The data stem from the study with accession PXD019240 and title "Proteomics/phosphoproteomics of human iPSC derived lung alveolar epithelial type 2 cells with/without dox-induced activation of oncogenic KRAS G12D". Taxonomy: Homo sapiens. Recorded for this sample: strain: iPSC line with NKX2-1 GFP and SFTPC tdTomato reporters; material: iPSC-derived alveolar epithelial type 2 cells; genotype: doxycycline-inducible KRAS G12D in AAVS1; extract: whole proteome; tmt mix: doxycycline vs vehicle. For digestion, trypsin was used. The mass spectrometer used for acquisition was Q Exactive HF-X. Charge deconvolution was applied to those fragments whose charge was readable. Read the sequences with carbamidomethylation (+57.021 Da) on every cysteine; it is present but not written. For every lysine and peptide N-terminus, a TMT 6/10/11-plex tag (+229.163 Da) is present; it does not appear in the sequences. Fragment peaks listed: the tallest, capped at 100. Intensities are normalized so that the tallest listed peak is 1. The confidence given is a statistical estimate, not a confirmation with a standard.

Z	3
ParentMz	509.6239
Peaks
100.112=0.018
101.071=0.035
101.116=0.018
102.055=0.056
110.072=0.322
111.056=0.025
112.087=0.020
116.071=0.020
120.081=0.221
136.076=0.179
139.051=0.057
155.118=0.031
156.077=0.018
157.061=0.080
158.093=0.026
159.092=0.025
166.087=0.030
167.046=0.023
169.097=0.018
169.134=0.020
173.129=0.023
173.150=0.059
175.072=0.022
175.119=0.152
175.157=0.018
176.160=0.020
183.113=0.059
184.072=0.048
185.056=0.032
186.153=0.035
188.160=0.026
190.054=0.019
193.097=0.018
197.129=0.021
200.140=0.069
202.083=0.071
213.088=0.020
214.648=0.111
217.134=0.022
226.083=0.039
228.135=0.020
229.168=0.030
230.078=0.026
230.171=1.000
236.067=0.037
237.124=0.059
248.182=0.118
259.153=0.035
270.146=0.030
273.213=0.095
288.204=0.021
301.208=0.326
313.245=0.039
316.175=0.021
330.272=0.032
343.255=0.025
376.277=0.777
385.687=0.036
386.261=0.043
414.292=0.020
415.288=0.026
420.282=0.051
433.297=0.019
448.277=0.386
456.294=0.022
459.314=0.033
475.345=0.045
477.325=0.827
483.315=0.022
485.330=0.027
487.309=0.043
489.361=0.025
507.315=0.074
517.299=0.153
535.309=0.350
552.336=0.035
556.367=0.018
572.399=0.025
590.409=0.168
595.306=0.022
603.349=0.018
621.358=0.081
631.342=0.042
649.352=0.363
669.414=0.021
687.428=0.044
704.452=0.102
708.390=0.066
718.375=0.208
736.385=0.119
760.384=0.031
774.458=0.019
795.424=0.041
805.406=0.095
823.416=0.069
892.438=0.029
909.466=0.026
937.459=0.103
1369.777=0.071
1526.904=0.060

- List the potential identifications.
  AFSNSSNLTK - 99%

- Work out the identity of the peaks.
  120.08 is immonium F | 157.06 is internal SS-H2O | 175.07 is internal SS | 184.07 is internal SN-H2O | 200.14 is internal NL-CO | 202.08 is internal SN | 228.14 is internal NL | 230.17 is cleaved tag | 273.21 is a1 | 301.21 is b1 | 376.28 is y1 | 420.28 is a2 | 448.28 is b2 | 459.31 is y2-H2O | 477.33 is y2 | 507.32 is a3 | 517.30 is b3-H2O | 535.31 is b3 | 572.40 is y3-H2O | 590.41 is y3 | 621.36 is a4 | 631.34 is b4-H2O | 649.35 is b4 | 687.43 is y4-NH3 | 704.45 is y4 | 708.39 is a5 | 718.38 is b5-H2O | 736.39 is b5 | 774.46 is y5-NH3 | 795.42 is a6 | 805.41 is b6-H2O | 823.42 is b6 | 909.47 is a7 | 937.46 is b7

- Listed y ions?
  y1, y2, y3 and y4.

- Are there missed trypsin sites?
  Missed sites: 0.

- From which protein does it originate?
  Zinc finger and SCAN domain-containing protein 21 (ZSCAN21, Q9Y5A6), residues 285 to 294.